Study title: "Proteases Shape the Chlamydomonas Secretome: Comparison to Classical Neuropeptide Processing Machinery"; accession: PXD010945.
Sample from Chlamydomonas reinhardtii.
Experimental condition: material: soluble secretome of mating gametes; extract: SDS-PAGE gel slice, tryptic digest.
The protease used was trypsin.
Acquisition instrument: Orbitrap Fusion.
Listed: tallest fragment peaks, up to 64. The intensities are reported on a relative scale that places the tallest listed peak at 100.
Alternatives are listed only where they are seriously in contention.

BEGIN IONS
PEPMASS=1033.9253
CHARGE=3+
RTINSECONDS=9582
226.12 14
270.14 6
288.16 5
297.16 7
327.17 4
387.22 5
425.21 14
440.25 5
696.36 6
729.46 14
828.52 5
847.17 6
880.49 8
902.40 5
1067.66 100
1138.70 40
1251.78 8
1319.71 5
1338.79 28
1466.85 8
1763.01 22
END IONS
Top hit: SSIVAPAASALGAGLAPQAQSLAPAAVLSQLLR, probability 0.90
Modified residues: none
Chemical formula: C137H235N39O42
Error: +2.9 ppm
Intensity explained: 92%
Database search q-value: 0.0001
Protein match: Uncharacterized protein (CHLRE_07g326100v5, A8IHS0)
Residues: 166-198
Order not fixed by the main ion series: S1-I3, A5-A16, P17-A19, P24-A26, L28-R33
Fragment matches:
- 729.46: y6
- 828.52: y7
- 1067.66: y10
- 1138.70: y11
- 1251.78: y12
- 1338.79: y13
- 1466.85: y14
- 1763.01: y17
- 288.16: b3
- 387.22: b4
- 270.14: b3-H2O
- 440.25: b5-H2O
- 1319.71: b16-H2O
- 226.12: PQ internal
- 297.16: APQ internal
- 327.17: PAAS internal
- 425.21: PQAQ internal